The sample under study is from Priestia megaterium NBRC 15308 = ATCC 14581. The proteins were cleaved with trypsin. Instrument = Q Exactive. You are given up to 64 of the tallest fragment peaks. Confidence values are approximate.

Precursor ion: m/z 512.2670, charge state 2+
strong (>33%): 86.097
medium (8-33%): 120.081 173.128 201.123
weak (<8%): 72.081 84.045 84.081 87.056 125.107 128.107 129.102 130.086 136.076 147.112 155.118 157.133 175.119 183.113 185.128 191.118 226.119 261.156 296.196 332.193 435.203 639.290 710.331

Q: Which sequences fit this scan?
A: LSIAGFCANK
Match probability: 99%
Also possible: -

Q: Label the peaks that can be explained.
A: 147.112 (y1), 261.156 (y2), 332.193 (y3), 435.203 (y4), 639.290 (y6), 710.331 (y7), 201.123 (b2), 129.102 (y1-18), 130.086 (y1-17), 183.113 (b2-18), 296.196 (b3-18), 173.128 (a2), 157.133 (IA-28 internal), 185.128 (IA internal), 84.081 (imm K-17), 86.097 (imm L/I), 87.056 (imm N), 120.081 (imm F)

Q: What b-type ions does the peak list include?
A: b2.

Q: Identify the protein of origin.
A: 3-oxoacyl-[acyl-carrier-protein] synthase 2 (fabF, A0A0B6AMI2), residues 198 to 207.

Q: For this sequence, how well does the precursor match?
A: Theoretical m/z = 512.2682, thus error = -2.4 ppm.